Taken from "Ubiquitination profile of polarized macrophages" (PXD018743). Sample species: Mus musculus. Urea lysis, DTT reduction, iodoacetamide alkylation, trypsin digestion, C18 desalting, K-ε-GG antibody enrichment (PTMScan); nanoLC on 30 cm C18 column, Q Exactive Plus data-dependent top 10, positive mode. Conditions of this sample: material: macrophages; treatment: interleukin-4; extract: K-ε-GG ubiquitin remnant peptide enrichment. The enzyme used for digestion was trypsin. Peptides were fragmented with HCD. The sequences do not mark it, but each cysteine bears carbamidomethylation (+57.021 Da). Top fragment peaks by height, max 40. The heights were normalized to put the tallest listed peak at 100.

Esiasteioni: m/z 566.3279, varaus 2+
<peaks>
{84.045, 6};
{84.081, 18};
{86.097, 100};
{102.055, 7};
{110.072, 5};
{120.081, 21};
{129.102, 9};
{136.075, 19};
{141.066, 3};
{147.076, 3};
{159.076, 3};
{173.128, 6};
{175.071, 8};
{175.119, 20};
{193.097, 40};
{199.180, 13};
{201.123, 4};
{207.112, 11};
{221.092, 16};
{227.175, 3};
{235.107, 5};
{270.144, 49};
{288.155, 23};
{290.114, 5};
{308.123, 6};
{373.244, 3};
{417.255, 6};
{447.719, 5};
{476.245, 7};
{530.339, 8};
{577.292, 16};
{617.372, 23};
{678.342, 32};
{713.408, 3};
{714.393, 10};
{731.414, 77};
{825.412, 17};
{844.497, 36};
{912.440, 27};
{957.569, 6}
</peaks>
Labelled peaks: immonium L/I at 86.097, a2 at 147.076, internal SL-CO at 173.128, b2 at 175.071, y1 at 175.119, internal LI-CO at 199.180, internal SL at 201.123, internal LI at 227.175, b3-H2O at 270.144, b3 at 288.155, y2 at 417.255, y3 at 530.339, y4 at 617.372, y5-H2O at 713.408, y5-NH3 at 714.393, y5 at 731.414, y6 at 844.497
Rank 1: SSLINSLK(gg)R (confidence 99%)
Modifications: a diglycine remnant of ubiquitin on K8
Formula: C47H86N16O16
Monoisotopic mass: 1130.6408 Da
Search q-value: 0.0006
Measured neutral mass: 1130.641 Da
Stretches of unproven order: none
Probable co-eluting peptide: GYSFTTTAER (2+, m/z 566.77): b2 at 221.092, b3 at 308.123, y4 at 476.245, y5 at 577.292, y6 at 678.342, y7 at 825.412, y8 at 912.440